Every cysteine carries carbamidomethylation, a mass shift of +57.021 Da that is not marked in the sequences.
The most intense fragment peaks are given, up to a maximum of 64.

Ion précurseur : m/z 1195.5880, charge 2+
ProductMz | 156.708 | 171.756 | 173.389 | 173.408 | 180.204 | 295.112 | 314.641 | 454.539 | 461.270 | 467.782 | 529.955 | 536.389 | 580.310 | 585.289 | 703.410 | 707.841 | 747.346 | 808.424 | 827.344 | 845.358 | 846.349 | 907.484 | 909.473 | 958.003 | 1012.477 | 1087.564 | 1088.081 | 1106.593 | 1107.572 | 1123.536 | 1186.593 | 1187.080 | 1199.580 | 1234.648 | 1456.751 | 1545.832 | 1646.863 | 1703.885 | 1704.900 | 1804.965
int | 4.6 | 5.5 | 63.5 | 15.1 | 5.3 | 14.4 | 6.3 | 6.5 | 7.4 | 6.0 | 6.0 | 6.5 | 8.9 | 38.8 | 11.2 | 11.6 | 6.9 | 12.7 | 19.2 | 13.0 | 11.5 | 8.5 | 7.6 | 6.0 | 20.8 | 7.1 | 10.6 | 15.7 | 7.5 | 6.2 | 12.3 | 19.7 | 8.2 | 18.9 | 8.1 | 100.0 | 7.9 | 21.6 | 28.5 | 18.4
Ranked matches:
  FM(ox)YQTGTPTLQAQVEAFATAAK (confidence 90%)
Elemental formula: C107H164N26O34S
Monoisotopic mass: 2389.1624 Da
Mass error: -0.4 ppm
Species: Ferrimicrobium acidiphilum
Neutral mass: 2389.161 Da
Order not shown by the fragments: F1-M2, Y3-Q4, P8-L10, A12-Q13, E15-F17, A18-K22
Peak identities:
295.112	b2
461.270	y5
808.424	y8
827.344	b7-H2O
845.358	b7
907.484	y9
958.003	y19-H2O 2+
1106.593	y11
1186.593	p-H2O 2+
1187.080	p-NH3 2+
1234.648	y12
1545.832	y15
1646.863	y16
1703.885	y17
1704.900	y17 M+1
1804.965	y18

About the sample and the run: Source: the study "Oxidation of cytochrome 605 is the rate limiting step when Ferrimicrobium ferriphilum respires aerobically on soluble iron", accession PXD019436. Sample origin: Ferrimicrobium acidiphilum DSM 19497. The sample: run type: fraction series; strain: DSM 19497; material: cells; fraction: basic reverse phase fraction 01. Protease: trypsin. Fragmentation: HCD; instrument: Orbitrap Fusion.